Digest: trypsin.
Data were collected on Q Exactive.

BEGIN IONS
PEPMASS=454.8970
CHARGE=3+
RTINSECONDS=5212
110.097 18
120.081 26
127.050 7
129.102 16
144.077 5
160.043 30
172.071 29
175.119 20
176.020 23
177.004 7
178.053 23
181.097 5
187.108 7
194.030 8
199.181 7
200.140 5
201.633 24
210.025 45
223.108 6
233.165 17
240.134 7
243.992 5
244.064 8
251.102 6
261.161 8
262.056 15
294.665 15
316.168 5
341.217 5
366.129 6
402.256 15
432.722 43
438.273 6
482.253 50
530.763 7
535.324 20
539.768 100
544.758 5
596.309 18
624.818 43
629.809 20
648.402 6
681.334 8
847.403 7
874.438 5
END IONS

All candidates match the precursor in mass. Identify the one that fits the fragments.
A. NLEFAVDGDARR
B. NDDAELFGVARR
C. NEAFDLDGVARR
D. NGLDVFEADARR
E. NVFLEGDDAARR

Answer: D

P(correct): 99%
Identified fragments: imm. F 120.081 | a2 144.077 | b2 172.071 | y1 175.119 | y3^2 201.633 | y5^2 294.665 | y3 402.256 | y7^2 432.722 | y8^2 482.253 | y9-18^2 530.763 | y9^2 539.768 | y10^2 596.309 | y11^2 624.818 | y7-17 847.403